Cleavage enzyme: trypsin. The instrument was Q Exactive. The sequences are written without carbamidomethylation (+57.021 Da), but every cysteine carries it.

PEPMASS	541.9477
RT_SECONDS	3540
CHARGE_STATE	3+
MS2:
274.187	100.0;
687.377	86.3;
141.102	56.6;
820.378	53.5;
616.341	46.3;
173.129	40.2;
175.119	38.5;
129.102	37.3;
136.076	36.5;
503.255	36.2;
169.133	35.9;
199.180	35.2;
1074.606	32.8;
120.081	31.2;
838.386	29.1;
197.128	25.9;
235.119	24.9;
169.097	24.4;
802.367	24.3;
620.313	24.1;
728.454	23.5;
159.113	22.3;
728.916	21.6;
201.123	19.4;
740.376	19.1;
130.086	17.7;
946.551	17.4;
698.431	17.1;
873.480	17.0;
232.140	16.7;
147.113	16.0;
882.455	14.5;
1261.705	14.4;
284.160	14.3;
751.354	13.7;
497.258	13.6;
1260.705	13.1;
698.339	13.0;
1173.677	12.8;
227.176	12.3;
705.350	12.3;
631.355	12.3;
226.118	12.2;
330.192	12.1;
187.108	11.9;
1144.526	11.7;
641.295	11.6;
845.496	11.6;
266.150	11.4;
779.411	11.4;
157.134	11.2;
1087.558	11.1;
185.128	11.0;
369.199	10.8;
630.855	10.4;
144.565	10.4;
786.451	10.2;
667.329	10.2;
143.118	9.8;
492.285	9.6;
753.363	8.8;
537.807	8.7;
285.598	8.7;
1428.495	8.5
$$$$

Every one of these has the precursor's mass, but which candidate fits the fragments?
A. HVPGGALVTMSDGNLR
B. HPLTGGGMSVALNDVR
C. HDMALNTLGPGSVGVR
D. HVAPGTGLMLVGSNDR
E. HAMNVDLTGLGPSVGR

Candidate B.

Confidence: 99%
Fragment ions:
- y2, 274.187
- y6, 687.377
- b9-H2O, 820.378
- y5, 616.341
- y1, 175.119
- y4, 503.255
- b9, 838.386
- b2, 235.119
- b7, 620.313
- y8, 873.480
- b8, 751.354
- b3-H2O, 330.192
- y7, 786.451